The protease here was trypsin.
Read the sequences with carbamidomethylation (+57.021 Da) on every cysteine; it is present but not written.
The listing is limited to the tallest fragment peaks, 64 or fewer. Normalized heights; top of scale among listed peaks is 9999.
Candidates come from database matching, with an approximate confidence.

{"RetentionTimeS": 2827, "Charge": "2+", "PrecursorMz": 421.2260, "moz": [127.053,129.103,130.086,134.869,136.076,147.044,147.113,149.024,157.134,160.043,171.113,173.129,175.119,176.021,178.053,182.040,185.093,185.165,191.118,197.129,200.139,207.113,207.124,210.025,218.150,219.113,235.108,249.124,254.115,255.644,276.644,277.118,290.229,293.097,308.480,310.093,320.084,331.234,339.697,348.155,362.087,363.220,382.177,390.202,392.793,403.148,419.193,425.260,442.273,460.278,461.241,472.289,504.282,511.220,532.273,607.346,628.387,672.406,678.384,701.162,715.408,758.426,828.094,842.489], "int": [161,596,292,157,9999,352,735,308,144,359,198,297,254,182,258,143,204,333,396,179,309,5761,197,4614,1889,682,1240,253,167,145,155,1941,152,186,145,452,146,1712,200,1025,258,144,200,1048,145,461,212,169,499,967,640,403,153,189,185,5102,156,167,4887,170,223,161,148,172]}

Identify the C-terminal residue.
Lysine (K)

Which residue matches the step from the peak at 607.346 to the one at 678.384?
It works out to 71.038, which fits alanine (A) (residue mass 71.037).

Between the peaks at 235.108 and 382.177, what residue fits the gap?
The peaks are 147.069 apart, matching phenylalanine (F) with residue mass 147.068.

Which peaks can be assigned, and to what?
147.113 is y1+ +K | 218.150 is y2+ +A | 331.234 is y3+ +I | 460.278 is y4+ +E | 607.346 is y5+ +F | 678.384 is y6+ +A | 339.697 is y6++ | 235.108 is b2+ +YA | 382.177 is b3+ +F | 511.220 is b4+ +E | 129.103 is y1-H2O+ | 130.086 is y1-NH3+ | 200.139 is y2-H2O+ | 207.113 is a2+ | 191.118 is int AF-CO | 219.113 is int AF | 249.124 is int FE-CO | 277.118 is int FE | 348.155 is int AFE | 390.202 is int FEI | 461.241 is int AFEI | 136.076 is imm Y

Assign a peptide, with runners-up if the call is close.
  YAFEIAK (0.99)

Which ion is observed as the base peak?
You are looking at imm Y at m/z 136.076, which corresponds to the immonium ion of tyrosine.

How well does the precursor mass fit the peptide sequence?
Compared with the calculated m/z (421.2264), the error amounts to -0.8 ppm.